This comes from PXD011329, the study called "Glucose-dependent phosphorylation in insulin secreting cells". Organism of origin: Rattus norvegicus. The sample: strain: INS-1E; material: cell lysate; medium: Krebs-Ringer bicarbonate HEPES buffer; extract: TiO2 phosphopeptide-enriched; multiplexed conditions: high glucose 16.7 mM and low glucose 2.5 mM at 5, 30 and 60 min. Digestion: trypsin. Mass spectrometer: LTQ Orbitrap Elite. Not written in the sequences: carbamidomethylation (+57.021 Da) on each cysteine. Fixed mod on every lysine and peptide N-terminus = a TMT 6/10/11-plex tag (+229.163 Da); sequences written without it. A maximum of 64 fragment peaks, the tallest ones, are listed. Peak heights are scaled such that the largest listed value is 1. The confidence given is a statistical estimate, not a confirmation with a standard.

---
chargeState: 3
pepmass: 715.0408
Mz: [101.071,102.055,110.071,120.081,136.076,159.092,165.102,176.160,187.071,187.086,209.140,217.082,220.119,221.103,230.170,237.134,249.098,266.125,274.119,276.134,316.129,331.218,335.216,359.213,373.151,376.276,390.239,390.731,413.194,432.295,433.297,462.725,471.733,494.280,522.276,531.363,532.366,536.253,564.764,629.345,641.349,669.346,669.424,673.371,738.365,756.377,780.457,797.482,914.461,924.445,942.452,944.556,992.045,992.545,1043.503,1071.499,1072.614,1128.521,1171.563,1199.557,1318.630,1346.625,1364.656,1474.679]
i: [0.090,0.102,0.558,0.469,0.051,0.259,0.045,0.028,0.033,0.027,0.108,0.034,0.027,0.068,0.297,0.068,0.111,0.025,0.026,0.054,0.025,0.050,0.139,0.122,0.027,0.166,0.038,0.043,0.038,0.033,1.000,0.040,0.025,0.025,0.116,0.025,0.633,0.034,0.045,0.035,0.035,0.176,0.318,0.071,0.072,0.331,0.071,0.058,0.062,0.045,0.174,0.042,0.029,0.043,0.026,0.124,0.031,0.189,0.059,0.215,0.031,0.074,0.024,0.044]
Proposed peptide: EYFSWEGAFQHVGK
Match confidence: secure
Modifications: only the fixed ones | Calculated mass: 2142.0940 Da | Precursor error: +3.1 ppm | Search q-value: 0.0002 | Observed mass: 2142.101 Da | Order not shown by the fragments: none
Peak labels:
* 433.30 = y2
* 532.37 = y3
* 110.07 = immonium H
* 120.08 = immonium F
* 756.38 = b4
* 669.42 = y4
* 230.17 = intact tag
* 159.09 = immonium W
* 1199.56 = b8
* 1128.52 = b7
* 669.35 = b3
* 942.45 = b5
* 376.28 = y1
* 335.22 = y4^2+
* 1071.50 = b6
* 359.21 = b1
* 522.28 = b2
* 209.14 = internal HV-28
* 102.06 = immonium E
* 101.07 = immonium Q
* 1346.63 = b9
* 738.37 = b4-18
* 780.46 = y5-17
* 237.13 = internal HV
* 914.46 = a5
* 1171.56 = a8
* 797.48 = y5
* 276.13 = internal FQ
* 136.08 = immonium Y
* 331.22 = a1
* 924.45 = b5-18
* 1474.68 = b10
* 390.73 = y5-17^2+
* 944.56 = y6
* 413.19 = internal FQH
* 641.35 = a3
* 187.07 = internal EG
* 1072.61 = y8
* 1318.63 = a9
* 373.15 = internal WEG
* 274.12 = internal SW
* 1043.50 = a6
* 494.28 = a2
* 316.13 = internal WE
* 266.13 = internal QH